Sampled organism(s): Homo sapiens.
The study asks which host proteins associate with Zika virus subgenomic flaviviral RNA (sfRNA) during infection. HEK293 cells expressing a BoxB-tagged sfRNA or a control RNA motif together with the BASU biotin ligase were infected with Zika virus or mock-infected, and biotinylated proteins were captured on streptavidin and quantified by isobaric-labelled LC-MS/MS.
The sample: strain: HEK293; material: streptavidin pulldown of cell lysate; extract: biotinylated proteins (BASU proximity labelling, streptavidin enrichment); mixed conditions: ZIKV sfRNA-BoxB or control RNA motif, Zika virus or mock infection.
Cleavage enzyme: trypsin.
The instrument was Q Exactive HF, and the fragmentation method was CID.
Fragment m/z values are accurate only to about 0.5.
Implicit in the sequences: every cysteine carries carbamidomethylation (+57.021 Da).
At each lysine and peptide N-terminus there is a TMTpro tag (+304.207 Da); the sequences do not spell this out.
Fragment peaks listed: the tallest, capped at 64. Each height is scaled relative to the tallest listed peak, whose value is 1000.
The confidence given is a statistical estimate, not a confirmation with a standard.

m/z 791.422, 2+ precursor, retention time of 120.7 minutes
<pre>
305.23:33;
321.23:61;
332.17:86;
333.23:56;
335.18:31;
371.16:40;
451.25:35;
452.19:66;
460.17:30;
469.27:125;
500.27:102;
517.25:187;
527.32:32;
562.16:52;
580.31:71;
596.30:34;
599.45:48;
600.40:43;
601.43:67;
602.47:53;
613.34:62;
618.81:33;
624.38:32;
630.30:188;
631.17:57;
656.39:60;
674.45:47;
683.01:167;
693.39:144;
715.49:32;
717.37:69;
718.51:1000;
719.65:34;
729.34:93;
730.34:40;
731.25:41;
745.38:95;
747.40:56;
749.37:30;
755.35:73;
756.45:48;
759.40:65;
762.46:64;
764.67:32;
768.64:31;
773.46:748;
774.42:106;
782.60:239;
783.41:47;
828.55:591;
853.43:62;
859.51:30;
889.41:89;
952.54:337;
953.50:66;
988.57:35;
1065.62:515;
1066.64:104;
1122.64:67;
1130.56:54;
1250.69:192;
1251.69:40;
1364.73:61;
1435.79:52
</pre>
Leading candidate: FQLCVLGQNAQ
Assignment confidence: very strong
Modifications: only the fixed ones
Elemental formula: C63[13C]7H113N17[15N]2O20S
Calculated mass: 1580.8306 Da
Backbone bonds with an ion: 10 of 10
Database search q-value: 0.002
Protein match: Cold shock domain-containing protein E1 (CSDE1, O75534)
Organism: Homo sapiens
Measured neutral mass: 1580.829 Da
Annotated peaks: 332.17 [y3+], 452.19 [b1+], 460.17 [y4+], 500.27 [y5-NH3+], 517.25 [y5+], 580.31 [b2+], 613.34 [y6-NH3+], 630.30 [y6+], 631.17 [y6+ iso1], 693.39 [b3+], 729.34 [y7+], 730.34 [y7+ iso1], 782.60 [p-H2O++], 853.43 [b4+], 889.41 [y8+], 952.54 [b5+], 953.50 [b5+ iso1], 1065.62 [b6+], 1066.64 [b6+ iso1], 1122.64 [b7+], 1130.56 [y10+], 1250.69 [b8+], 1251.69 [b8+ iso1], 1364.73 [b9+], 1435.79 [b10+]